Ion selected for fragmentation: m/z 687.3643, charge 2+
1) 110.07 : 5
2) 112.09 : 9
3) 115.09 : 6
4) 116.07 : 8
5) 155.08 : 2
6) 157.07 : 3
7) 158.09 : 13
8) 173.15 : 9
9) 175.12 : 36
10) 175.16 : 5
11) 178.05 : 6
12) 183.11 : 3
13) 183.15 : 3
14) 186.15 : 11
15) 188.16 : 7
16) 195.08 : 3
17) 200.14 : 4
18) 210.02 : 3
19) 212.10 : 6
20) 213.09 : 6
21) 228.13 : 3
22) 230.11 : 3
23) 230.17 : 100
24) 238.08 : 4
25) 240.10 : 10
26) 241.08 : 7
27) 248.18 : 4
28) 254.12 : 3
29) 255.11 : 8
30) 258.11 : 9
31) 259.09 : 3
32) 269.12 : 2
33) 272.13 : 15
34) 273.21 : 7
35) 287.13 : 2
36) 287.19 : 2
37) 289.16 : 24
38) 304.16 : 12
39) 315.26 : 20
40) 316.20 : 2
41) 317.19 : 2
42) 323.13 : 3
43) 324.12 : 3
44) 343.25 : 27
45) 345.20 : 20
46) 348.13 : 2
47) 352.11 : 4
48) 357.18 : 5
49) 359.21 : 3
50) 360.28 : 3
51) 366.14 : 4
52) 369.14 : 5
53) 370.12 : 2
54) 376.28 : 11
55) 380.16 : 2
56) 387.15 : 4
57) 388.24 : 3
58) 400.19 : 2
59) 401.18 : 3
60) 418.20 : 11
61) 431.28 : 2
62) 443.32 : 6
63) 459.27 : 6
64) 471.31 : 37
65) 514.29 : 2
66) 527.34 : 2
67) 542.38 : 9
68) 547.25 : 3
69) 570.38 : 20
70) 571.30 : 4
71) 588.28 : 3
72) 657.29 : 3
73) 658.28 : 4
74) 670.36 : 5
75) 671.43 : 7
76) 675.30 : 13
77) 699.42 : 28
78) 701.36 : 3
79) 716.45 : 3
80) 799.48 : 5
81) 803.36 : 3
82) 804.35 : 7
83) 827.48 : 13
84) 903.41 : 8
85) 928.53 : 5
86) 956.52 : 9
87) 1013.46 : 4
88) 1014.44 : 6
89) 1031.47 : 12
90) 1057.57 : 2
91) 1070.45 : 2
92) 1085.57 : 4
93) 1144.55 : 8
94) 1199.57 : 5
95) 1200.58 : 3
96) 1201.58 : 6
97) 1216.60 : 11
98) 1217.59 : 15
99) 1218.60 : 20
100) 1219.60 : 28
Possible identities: {"(tmt)-LQVEQEENR": "99%"}
Modifications: a TMT 6/10/11-plex tag on the N-terminus
Precursor mass error: -0.7 ppm
Share of listed intensity explained: 57%
Backbone bonds with an ion: 8 of 8
Protein match: Anaphase-promoting complex subunit 1 (ANAPC1, Q9H1A4)
Protein positions: 906-914
Species: Homo sapiens
Stretches of unproven order: none
Peak assignments: 175.12 [y1], 289.16 [y2], 418.20 [y3], 547.25 [y4], 675.30 [y5], 804.35 [y6], 903.41 [y7], 1031.47 [y8], 343.25 [b1], 471.31 [b2], 570.38 [b3], 699.42 [b4], 827.48 [b5], 956.52 [b6], 1085.57 [b7], 158.09 [y1-NH3], 272.13 [y2-NH3], 400.19 [y3-H2O], 401.18 [y3-NH3], 657.29 [y5-H2O], 658.28 [y5-NH3], 1013.46 [y8-H2O], 1014.44 [y8-NH3], 315.26 [a1], 443.32 [a2], 542.38 [a3], 671.43 [a4], 799.48 [a5], 928.53 [a6], 1057.57 [a7], 357.18 [QVE internal], 369.14 [EQE-H2O internal], 387.15 [EQE internal], 112.09 [imm R-NH3], 230.17 [whole tag]

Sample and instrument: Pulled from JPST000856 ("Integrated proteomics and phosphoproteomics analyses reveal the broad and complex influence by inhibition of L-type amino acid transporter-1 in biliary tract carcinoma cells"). Species sampled: Homo sapiens. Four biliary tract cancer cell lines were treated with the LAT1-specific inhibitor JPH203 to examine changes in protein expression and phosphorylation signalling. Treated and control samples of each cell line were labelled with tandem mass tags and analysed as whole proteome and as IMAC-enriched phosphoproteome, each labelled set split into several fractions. The sample: strain: KKU-055; material: biliary tract cancer cells; extract: whole proteome. Protein digestion was performed with trypsin. Measured on Q Exactive.